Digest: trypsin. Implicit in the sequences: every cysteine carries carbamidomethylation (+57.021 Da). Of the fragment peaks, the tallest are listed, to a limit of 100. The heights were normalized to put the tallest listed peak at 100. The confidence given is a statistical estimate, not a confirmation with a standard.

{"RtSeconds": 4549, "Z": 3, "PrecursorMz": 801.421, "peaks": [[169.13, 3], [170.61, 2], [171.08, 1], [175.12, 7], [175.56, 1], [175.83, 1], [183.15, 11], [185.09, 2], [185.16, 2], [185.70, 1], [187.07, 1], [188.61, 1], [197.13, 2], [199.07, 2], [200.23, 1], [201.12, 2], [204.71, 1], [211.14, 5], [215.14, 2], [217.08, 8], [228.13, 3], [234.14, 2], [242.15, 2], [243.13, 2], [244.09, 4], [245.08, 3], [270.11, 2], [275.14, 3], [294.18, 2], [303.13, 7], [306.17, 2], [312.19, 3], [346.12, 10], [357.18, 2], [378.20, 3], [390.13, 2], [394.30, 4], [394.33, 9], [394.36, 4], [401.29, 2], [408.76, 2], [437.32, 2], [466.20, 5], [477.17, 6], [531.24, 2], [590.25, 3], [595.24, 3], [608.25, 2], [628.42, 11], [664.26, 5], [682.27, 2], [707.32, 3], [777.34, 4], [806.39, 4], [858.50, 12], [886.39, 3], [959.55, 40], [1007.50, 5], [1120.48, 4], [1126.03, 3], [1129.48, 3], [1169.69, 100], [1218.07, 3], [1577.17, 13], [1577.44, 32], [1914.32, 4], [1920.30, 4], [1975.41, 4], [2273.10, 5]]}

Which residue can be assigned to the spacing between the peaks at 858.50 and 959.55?
Spacing 101.05 -> threonine (T), residue mass 101.05.

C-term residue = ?
R = arginine.

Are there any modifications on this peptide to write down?
No, nothing to report.

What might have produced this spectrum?
TDEMISSLNEIPITTEVQLIR (99%)

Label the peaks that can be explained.
1169.69 y10
959.55 y8
858.50 y7
183.15 internal IP-CO
628.42 y5
346.12 b3
217.08 b2
175.12 y1
477.17 b4
211.14 internal IP
244.09 internal NE
1120.48 b10
312.19 internal PIT
245.08 internal DE
228.13 internal LN
590.25 b5
357.18 internal LNE
294.18 internal PIT-H2O
197.13 internal IT-H2O
201.12 internal IS
401.29 y3
215.14 internal IT
243.13 internal EI
242.15 internal QL
199.07 b2-H2O

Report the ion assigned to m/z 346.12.
It is b3 at m/z 346.12: the first 3 residues (TDE), charge 1+.

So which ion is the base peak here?
At m/z 1169.69 the ion is y10, which denotes the last 10 residues (PITTEVQLIR), charge 1+.

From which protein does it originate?
Tyrosinase_Cu-bd domain-containing protein (A0A5K4F665), residues 6222 to 6242 (other genes whose proteins hold it: 1).

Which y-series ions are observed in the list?
y1, y3, y5, y7, y8 and y10.